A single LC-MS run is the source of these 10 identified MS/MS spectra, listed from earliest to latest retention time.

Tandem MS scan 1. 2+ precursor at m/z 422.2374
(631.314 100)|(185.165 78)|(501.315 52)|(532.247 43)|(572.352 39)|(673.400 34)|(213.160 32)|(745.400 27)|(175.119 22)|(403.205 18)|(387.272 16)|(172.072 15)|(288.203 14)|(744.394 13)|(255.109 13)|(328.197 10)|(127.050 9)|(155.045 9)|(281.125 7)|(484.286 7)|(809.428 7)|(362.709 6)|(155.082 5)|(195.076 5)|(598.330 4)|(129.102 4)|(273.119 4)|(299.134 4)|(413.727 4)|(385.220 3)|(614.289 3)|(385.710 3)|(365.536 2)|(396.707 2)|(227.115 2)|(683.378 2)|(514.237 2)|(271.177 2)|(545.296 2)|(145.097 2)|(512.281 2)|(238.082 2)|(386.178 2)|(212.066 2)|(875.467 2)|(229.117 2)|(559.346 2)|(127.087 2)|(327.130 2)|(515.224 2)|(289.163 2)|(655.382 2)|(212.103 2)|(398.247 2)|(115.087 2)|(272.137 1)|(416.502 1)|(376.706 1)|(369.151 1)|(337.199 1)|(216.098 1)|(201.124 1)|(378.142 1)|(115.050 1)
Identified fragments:
- 175.119: y1
- 289.163: y2
- 403.205: y3
- 532.247: y4
- 631.314: y5
- 744.394: y6
- 213.160: b2
- 272.137: y2-NH3
- 386.178: y3-NH3
- 514.237: y4-H2O
- 515.224: y4-NH3
- 614.289: y5-NH3
- 185.165: a2
- 413.727: parent-NH3^2
- 201.124: internal VE-CO
- 229.117: internal VE
Assignment: VLVENNR (confidence 99%)
Mods: none
Precursor error: -0.9 ppm
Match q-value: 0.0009
From protein: Dynein heavy chain at 16F (Dhc16F, Q9VWZ3)
Order taken from the database: none

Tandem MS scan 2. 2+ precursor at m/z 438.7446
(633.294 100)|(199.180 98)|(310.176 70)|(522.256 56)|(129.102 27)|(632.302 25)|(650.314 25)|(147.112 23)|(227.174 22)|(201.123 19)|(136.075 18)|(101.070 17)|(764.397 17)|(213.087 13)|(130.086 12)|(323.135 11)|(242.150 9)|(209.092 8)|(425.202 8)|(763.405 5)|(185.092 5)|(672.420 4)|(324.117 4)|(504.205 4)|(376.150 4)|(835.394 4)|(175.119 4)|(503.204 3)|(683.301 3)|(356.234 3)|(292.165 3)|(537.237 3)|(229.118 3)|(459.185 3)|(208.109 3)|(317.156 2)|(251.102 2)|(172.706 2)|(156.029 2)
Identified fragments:
- 147.112: y1
- 310.176: y2
- 425.202: y3
- 522.256: y4
- 650.314: y5
- 763.405: y6
- 227.174: b2
- 129.102: y1-H2O
- 130.086: y1-NH3
- 292.165: y2-H2O
- 632.302: y5-H2O
- 199.180: a2
- 185.092: internal PD-CO
- 213.087: internal PD
- 242.150: internal IQ
- 376.150: internal PDY
- 504.205: internal QPDY
- 101.070: imm Q
- 136.075: imm Y
Assignment: IIQPDYK (confidence 99%)
Mods: none
Precursor error: -0.7 ppm
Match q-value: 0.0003
From protein: Dynein heavy chain at 16F (Dhc16F, Q9VWZ3)
Order taken from the database: none

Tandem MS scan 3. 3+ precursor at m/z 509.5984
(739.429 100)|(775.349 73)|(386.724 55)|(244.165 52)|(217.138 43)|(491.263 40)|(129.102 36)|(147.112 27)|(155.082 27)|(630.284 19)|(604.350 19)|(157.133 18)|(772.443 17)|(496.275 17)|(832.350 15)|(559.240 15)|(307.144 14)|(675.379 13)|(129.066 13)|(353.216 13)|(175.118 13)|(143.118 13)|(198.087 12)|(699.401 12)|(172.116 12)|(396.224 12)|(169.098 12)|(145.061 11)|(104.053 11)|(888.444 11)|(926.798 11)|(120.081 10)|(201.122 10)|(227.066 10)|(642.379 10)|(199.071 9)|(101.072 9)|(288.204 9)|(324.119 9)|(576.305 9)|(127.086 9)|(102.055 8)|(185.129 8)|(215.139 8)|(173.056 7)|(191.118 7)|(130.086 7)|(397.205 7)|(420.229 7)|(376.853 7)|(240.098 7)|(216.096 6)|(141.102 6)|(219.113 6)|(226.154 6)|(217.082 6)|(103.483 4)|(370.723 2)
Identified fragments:
- 147.112: y1
- 244.165: y2
- 642.379: y6
- 739.429: y7
- 145.061: b2
- 216.096: b3
- 559.240: b7
- 630.284: b8
- 129.102: y1-H2O
- 130.086: y1-NH3
- 226.154: y2-H2O
- 198.087: b3-H2O
- 397.205: internal PGLE
- 496.275: internal PGLEV
- 101.072: imm Q
- 102.055: imm E
Assignment: SGAGSAQAASPGLEVPK (confidence 99%)
Mods: none
Precursor error: -0.2 ppm
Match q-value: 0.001
Order taken from the database: S1-G2, G4-Q7, A9-S10, G12-V15
Further peaks fit a co-eluting peptide: EDPAIAIC[Carbamidomethyl]K [z=2] - y2 307.144, y3 420.229, y4 491.263, y5 604.350, y6 675.379

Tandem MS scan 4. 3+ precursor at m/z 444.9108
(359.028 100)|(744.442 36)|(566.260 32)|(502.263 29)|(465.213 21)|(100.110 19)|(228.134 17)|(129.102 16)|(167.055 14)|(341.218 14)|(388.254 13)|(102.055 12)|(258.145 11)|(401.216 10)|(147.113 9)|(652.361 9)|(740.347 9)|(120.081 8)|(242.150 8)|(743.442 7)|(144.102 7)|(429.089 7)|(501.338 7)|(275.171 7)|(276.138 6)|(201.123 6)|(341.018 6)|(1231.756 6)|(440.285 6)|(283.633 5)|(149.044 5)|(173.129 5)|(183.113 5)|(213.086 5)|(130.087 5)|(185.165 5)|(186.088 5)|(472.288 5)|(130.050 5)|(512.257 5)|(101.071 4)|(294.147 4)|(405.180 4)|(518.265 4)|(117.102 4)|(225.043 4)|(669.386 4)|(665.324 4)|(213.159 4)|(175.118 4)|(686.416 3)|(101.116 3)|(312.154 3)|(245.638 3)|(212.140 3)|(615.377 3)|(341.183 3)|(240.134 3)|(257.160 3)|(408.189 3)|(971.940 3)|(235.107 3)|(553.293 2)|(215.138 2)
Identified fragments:
- 147.113: y1
- 275.171: y2
- 388.254: y3
- 501.338: y4
- 615.377: y5
- 686.416: y6
- 276.138: b2
- 405.180: b3
- 518.265: b4
- 129.102: y1-H2O
- 130.087: y1-NH3
- 257.160: y2-H2O
- 258.145: y2-NH3
- 669.386: y6-NH3
- 212.140: b2-CH4SO
- 341.183: b3-CH4SO
- 408.189: b7-NH3^2
- 101.071: imm Q
- 102.055: imm E
Assignment: M[Oxidation]KELEANLLQK (confidence 90%)
Mods: oxidation on M1
Precursor error: -1.0 ppm
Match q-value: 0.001
From protein: Male fertility factor kl3 (kl-3, A8Y5B7)
Order taken from the database: M1-K2
Further peaks fit a co-eluting peptide: VQLVETVTGNM[Oxidation]K [z=3] - b2 228.134, y2 294.147, b3 341.218, b4 440.285, y4 465.213, y5 566.260, y6 665.324

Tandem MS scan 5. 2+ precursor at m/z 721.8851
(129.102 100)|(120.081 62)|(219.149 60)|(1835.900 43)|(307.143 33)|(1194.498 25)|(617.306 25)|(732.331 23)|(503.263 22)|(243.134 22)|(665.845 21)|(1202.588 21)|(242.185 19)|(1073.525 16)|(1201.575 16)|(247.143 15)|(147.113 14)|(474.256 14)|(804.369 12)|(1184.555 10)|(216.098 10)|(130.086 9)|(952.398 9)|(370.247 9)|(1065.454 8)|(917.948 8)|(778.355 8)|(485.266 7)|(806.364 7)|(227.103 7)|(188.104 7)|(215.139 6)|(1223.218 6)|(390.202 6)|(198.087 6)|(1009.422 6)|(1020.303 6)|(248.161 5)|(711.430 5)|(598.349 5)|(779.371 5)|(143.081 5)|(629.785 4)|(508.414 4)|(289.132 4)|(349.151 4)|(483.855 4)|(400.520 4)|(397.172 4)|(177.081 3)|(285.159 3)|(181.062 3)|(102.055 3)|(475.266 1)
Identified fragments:
- 147.113: y1
- 307.143: y2
- 503.263: y4
- 617.306: y5
- 732.331: y6
- 1073.525: y9
- 1201.575: y10
- 242.185: b2
- 370.247: b3
- 485.266: b4
- 598.349: b5
- 711.430: b6
- 129.102: y1-H2O
- 130.086: y1-NH3
- 289.132: y2-H2O
- 1184.555: y10-NH3
- 1202.588: y10 M+1
Assignment: IKQDLIDNPVC[Carbamidomethyl]K (confidence 99%)
Mods: carbamidomethylation on C11
Precursor error: -2.9 ppm
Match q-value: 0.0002
From protein: Dynein heavy chain at 62B (Dhc62B, Q7KVA7)
Order taken from the database: I1-K2, P9-V10

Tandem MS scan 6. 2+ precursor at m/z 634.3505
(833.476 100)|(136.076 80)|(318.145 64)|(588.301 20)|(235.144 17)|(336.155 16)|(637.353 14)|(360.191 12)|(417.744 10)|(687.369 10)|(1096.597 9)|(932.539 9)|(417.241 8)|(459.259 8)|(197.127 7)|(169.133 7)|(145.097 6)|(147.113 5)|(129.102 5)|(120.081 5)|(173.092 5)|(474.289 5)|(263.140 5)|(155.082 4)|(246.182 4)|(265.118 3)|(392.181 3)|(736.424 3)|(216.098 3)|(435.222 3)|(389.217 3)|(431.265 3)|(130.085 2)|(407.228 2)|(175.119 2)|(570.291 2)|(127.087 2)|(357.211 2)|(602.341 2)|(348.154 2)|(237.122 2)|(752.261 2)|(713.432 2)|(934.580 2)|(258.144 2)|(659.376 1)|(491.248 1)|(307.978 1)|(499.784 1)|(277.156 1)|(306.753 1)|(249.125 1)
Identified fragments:
- 147.113: y1
- 246.182: y2
- 474.289: y4
- 637.353: y5
- 736.424: y6
- 833.476: y7
- 417.241: y7^2
- 932.539: y8
- 173.092: b2
- 336.155: b3
- 435.222: b4
- 129.102: y1-H2O
- 130.085: y1-NH3
- 357.211: y3-H2O
- 155.082: b2-H2O
- 318.145: b3-H2O
- 145.097: a2
- 407.228: a4
- 169.133: internal VP-CO
- 197.127: internal VP
- 235.144: internal YV-CO
- 237.122: internal TY-CO
- 263.140: internal YV
- 265.118: internal TY
- 360.191: internal YVP
- 392.181: internal YVE
- 459.259: internal YVPV
- 491.248: internal VYVE
- 588.301: internal PVYVE
- 687.369: internal PVYVEV
- 136.076: imm Y
Assignment: ATYVPVYVEVK (confidence 99%)
Mods: none
Precursor error: +0.4 ppm
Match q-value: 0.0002
Order taken from the database: A1-T2, V8-E9

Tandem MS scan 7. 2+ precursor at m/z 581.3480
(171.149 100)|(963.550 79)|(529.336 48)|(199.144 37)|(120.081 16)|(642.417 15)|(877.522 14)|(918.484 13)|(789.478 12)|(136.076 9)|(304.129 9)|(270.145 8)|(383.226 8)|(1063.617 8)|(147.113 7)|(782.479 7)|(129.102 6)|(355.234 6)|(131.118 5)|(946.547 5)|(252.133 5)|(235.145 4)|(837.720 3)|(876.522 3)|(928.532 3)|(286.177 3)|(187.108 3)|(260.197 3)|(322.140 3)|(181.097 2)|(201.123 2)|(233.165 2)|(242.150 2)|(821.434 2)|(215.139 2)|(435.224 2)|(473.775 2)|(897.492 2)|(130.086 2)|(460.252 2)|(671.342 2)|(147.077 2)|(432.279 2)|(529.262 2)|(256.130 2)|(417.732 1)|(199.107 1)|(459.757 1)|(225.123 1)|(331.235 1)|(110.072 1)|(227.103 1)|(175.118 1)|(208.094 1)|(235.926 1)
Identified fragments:
- 147.113: y1
- 260.197: y2
- 331.235: y3
- 432.279: y4
- 529.336: y5
- 642.417: y6
- 789.478: y7
- 876.522: y8
- 963.550: y9
- 199.144: b2
- 286.177: b3
- 129.102: y1-H2O
- 130.086: y1-NH3
- 171.149: a2
- 181.097: internal PT-H2O
- 187.108: internal VS
- 199.107: internal PT
- 252.133: internal PTA-H2O
- 270.145: internal PTA
- 304.129: internal SSF-H2O
- 322.140: internal SSF
- 383.226: internal LPTA
- 435.224: internal SSFL
- 120.081: imm F
Assignment: VVSSFLPTAIK (confidence 99%)
Mods: none
Precursor error: +0.8 ppm
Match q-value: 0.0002
From protein: Male fertility factor kl5 (kl-5, Q5LJN5)
Order taken from the database: none

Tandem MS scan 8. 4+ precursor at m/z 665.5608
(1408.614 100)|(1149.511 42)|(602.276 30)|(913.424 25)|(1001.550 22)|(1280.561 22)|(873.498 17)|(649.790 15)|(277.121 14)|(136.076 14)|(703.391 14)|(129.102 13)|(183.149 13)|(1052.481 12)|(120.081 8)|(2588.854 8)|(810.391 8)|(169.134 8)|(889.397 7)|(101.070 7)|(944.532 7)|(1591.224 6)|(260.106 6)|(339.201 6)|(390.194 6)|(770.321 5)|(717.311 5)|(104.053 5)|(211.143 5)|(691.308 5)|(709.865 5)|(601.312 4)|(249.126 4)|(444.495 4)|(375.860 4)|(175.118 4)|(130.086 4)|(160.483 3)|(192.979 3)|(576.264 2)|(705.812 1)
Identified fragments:
- 390.194: y3
- 602.276: y5
- 717.311: y6
- 913.424: y8
- 889.397: b7
- 1149.511: b9
- 1280.561: b10
- 1408.614: b11
- 129.102: y1-H2O
- 130.086: y1-NH3
- 183.149: internal PL-CO
- 211.143: internal PL
- 260.106: internal MQ
- 339.201: internal QPL
- 101.070: imm Q
- 104.053: imm M
- 120.081: imm F
- 136.076: imm Y
Assignment: RM[Oxidation]EATHFPYMQPLQPVDPDDQK (confidence 90%)
Mods: oxidation on M2
Precursor error: -2.5 ppm
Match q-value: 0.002
From protein: Dynein, axonemal, heavy chain 3, isoform D (Dnah3, Q9VZ77)
Order taken from the database: R1-F7, P8-Y9, P12-Q14, P15-V16, P18-D19, D20-K22

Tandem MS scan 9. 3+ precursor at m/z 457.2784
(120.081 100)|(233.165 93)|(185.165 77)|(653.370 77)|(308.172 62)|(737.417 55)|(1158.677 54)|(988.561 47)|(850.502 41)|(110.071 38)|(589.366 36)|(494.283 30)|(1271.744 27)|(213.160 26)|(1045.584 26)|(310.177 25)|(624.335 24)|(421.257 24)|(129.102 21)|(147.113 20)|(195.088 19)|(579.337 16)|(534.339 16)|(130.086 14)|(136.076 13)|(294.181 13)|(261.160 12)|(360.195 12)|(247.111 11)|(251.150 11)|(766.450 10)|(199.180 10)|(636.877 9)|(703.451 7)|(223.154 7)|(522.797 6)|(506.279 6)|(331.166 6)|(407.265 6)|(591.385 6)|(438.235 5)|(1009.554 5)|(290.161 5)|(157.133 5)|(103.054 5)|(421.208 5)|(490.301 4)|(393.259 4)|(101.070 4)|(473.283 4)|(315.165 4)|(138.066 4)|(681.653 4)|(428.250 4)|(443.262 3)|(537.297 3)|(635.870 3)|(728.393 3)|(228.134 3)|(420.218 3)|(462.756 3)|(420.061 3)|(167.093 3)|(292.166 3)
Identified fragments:
- 147.113: y1
- 310.177: y2
- 438.235: y3
- 537.297: y4
- 624.335: y5
- 737.417: y6
- 850.502: y7
- 494.283: y8^2
- 522.797: y9^2
- 579.337: y10^2
- 635.870: y11^2
- 213.160: b2
- 129.102: y1-H2O
- 130.086: y1-NH3
- 292.166: y2-H2O
- 421.208: y3-NH3
- 185.165: a2
- 308.172: internal LGH
- 315.165: internal SVQ
- 421.257: internal LLGH
- 428.250: internal LSVQ
- 101.070: imm Q
- 110.071: imm H
- 136.076: imm Y
Assignment: VLLGHLLSVQYK (confidence 99%)
Mods: none
Precursor error: +0.3 ppm
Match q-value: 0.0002
From protein: Male fertility factor kl3 (kl-3, A8Y5B7)
Order taken from the database: none

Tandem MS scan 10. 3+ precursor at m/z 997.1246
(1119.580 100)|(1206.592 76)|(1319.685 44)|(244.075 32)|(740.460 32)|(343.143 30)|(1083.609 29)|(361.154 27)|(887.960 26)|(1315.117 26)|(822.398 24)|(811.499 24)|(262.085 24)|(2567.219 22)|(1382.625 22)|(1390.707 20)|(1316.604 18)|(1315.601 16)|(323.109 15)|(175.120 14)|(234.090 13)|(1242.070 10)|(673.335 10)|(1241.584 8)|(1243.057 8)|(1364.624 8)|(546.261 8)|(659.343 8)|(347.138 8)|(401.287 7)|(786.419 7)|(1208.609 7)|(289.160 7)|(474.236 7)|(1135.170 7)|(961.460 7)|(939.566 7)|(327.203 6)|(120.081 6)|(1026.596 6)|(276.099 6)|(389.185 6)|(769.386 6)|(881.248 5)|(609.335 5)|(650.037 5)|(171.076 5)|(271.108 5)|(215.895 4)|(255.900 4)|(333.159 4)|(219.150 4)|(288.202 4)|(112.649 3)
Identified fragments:
- 175.120: y1
- 288.202: y2
- 401.287: y3
- 740.460: y6
- 811.499: y7
- 939.566: y8
- 1026.596: y9
- 1083.609: y10
- 887.960: y16^2
- 1241.584: y22^2
- 1315.117: y23^2
- 262.085: b2
- 361.154: b3
- 244.075: b2-H2O
- 343.143: b3-H2O
- 234.090: a2
- 333.159: a3
- 120.081: imm F
Assignment: C[Carbamidomethyl]TVFC[Carbamidomethyl]DDVAM[Oxidation]PSKDTYGSQAPLELLR (confidence 90%)
Mods: carbamidomethylation on C1, carbamidomethylation on C5 and oxidation on M10
Precursor error: -4.9 ppm
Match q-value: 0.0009
From protein: Dynein, axonemal, heavy chain 3, isoform D (Dnah3, Q9VZ77)
Order taken from the database: C1-T2, C5-M10, P11-Y16, P21-E23
Further peaks fit a co-eluting peptide: VNLM[Oxidation]QALSPTVYLQENR [z=2] - y2 289.160, b3 327.203, b4 474.236, y4 546.261, y5 659.343, b6 673.335, b7 786.419, y9 1119.580

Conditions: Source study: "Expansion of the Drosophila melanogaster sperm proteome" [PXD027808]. Source organism: Drosophila melanogaster. Sample conditions: strain: w1118; material: sperm from seminal vesicles; time: 7 days old; medium: cornmeal medium. Protease used: trypsin. The data come from Q Exactive.